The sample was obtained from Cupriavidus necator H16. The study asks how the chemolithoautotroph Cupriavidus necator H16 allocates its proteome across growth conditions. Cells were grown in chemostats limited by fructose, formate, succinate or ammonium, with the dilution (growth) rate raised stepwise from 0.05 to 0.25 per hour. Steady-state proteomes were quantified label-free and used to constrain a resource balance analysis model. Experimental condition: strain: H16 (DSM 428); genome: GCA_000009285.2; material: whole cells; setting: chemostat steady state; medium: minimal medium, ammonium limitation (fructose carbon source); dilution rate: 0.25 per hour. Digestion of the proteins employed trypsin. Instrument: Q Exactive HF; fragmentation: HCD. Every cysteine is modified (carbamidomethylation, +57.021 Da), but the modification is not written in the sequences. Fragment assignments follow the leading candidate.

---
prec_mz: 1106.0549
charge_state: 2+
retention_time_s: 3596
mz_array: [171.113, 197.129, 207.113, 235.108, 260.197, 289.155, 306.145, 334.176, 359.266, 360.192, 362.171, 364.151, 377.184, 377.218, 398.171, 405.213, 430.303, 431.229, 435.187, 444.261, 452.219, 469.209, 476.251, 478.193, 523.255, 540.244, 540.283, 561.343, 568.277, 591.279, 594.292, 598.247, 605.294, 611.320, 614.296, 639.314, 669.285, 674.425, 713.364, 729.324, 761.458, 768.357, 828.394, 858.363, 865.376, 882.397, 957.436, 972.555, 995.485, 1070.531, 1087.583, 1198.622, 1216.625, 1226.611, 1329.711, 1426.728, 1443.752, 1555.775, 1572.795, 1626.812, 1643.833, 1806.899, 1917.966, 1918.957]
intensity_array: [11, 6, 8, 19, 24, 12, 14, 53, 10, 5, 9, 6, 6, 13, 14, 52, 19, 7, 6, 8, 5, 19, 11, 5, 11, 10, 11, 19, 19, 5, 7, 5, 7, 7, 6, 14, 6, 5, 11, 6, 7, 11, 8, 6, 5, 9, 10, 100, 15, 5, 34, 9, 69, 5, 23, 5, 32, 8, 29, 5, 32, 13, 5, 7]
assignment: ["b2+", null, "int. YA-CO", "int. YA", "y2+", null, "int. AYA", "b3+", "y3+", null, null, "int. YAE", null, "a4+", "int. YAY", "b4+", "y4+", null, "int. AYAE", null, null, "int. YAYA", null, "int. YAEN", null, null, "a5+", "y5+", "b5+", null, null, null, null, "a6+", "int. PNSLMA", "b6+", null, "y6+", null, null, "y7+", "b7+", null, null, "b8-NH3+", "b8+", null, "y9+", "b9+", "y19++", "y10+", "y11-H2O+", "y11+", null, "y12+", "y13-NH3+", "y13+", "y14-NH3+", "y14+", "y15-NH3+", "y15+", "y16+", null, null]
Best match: AVYAYAENIEDPNSLMAVLK (very strong, 99%)
Mods: none | Monoisotopic mass: 2210.0929 Da | Backbone bonds with an ion: 17 of 19 | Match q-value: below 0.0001 | Observed mass: 2210.095 Da | Order not shown by the fragments: P12-N13, L19-K20